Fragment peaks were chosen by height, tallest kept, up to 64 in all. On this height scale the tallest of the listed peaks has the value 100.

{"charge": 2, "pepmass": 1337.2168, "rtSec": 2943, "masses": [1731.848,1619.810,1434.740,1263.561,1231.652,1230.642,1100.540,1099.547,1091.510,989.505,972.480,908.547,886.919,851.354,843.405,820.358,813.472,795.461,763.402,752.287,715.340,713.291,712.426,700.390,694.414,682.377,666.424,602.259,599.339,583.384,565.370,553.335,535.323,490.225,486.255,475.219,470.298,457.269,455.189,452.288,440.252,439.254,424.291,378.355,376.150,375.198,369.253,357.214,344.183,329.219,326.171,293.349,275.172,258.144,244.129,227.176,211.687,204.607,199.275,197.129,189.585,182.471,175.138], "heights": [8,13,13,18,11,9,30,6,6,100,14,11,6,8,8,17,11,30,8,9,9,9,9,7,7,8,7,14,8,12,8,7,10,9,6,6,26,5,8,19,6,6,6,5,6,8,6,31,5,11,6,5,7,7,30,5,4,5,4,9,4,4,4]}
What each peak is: 227.176 (int(IL)), 244.129 (b3), 258.144 (y2-17), 275.172 (y2), 326.171 (int(LET-18)), 329.219 (a4), 344.183 (int(LET)), 357.214 (b4), 369.253 (int(AAIL)), 452.288 (b5-18), 455.189 (int(PENN)), 457.269 (int(LLET)), 470.298 (b5), 535.323 (y4), 565.370 (b6-18), 583.384 (b6), 602.259 (int(PENNF)), 694.414 (b7-18), 712.426 (b7), 715.340 (int(PENNFL)), 795.461 (b8-18), 813.472 (b8), 908.547 (b9-18), 972.480 (y8-17), 989.505 (y8), 1099.547 (y9-18), 1100.540 (y9-17), 1230.642 (y10), 1231.652 (y10 13C), 1434.740 (y12), 1619.810 (y15)
Top candidate: TAAILLETIQGGAGFIQPENNFLQK, 0.99
Calculated mass: 2672.4174 Da
Intensity explained: 68%
Protein: Aminotransferase (Fjoh_2591, A5FGQ7)
Protein positions: 177-201
Residues whose order the peaks leave open: T1-A3, I9-Q10, G11-A13, G14-F15, I16-Q17, P18-N21, F22-L23, Q24-K25

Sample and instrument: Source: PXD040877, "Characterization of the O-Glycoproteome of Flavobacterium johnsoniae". Taxon: Flavobacterium johnsoniae UW101. Sample conditions: strain: UW101; extract: SDS-PAGE gel bands, trypsin digest. Peptides were generated by digestion with trypsin. Instrument | Orbitrap Fusion Lumos.